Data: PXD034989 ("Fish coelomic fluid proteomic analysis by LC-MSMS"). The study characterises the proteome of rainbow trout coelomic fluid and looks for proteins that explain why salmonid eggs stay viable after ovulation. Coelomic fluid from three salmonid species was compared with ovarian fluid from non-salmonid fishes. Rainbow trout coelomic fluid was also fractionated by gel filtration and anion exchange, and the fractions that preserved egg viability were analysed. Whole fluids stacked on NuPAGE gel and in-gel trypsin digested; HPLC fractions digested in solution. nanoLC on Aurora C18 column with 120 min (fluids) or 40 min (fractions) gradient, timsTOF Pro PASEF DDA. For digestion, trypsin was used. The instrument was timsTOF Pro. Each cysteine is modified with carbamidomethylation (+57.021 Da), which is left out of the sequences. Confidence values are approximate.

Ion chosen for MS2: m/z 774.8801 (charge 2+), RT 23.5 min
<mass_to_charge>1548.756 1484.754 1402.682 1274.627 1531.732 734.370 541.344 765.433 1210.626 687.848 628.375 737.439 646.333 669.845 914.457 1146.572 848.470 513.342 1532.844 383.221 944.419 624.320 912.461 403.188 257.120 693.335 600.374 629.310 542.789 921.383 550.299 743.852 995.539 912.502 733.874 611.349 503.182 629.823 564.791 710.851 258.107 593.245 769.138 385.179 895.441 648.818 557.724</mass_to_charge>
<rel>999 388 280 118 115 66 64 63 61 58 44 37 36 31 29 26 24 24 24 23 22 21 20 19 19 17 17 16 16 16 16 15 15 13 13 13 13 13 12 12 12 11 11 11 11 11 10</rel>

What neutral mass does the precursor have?
1547.746 Da, found by subtracting 1.00728 from the m/z and multiplying the difference by 2.

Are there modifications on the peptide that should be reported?
Yes, this peptide has oxidation on M8.

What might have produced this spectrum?
RASLISHM(ox)FSQQQ
Chance of being right: 99%
Also possible: none

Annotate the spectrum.
258.107 y2-NH3 | 383.221 b7++ | 385.179 y3-H2O | 403.188 y3 | 541.344 b5 | 611.349 b6-NH3 | 628.375 b6 | 629.310 b11-NH3++ | 693.335 b12-NH3++ | 737.439 a7 | 765.433 b7 | 848.470 b8-CH4SO | 895.441 b8-NH3 | 912.461 b8 | 921.383 y7 | 944.419 y8-CH4SO | 995.539 b9-CH4SO | 1146.572 b10 | 1210.626 b11-CH4SO | 1274.627 b11 | 1402.682 b12 | 1548.756 prec

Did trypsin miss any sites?
1 left uncut: after R1.

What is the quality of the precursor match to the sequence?
With a calculated m/z of 774.8830, the error comes to -3.8 ppm.

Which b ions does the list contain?
b5, b6, b7, b8, b10, b11 and b12.